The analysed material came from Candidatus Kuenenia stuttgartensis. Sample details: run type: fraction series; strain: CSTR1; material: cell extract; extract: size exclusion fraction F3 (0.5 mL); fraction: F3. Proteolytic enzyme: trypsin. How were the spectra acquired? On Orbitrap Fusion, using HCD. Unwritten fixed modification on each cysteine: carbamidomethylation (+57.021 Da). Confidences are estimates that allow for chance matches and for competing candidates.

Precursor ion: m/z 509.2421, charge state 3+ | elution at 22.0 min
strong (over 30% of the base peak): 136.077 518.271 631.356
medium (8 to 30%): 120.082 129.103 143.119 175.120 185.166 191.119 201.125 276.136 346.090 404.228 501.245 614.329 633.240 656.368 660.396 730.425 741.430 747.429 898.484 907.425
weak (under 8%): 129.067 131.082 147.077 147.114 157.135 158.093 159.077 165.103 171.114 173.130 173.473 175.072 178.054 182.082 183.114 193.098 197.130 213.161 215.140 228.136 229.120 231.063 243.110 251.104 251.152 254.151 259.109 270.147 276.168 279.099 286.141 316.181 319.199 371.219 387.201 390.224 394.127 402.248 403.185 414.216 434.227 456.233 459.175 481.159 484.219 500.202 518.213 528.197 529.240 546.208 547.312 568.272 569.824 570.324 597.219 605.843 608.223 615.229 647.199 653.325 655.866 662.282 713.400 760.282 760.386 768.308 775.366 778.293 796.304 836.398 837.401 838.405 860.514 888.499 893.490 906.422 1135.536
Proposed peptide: SSIDDDYVLNQTR (high)
Precursor error: -0.7 ppm; Backbone bonds with an ion: 10 of 12; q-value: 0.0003; Neutral mass: 1524.704 Da; Residues whose order the peaks leave open: I3-D4
Peak annotations: 136.08 = Imm-Y, 147.08 = a2, 158.09 = y1-17, 173.13 = internal SI-28, 175.07 = b2, 175.12 = y1, 183.11 = internal SI-18, 185.17 = internal VL-28, 201.13 = internal SI, 213.16 = internal VL, 228.14 = internal LN, 229.12 = internal ID, 231.06 = internal DD, 243.11 = internal NQ, 251.10 = internal DY-28, 270.15 = b3-18, 276.17 = y2, 279.10 = internal DY, 316.18 = y5(2+), 346.09 = internal DDD, 387.20 = y3-17, 394.13 = internal DDY, 403.19 = b4, 404.23 = y3, 459.18 = internal IDDD, 500.20 = b5-18, 501.25 = y4-17, 518.21 = b5, 518.27 = y4, 614.33 = y5-17, 615.23 = b6-18, 631.36 = y5, 633.24 = b6, 713.40 = y6-17, 730.43 = y6, 768.31 = a7, 778.29 = b7-18, 796.30 = b7, 893.49 = y7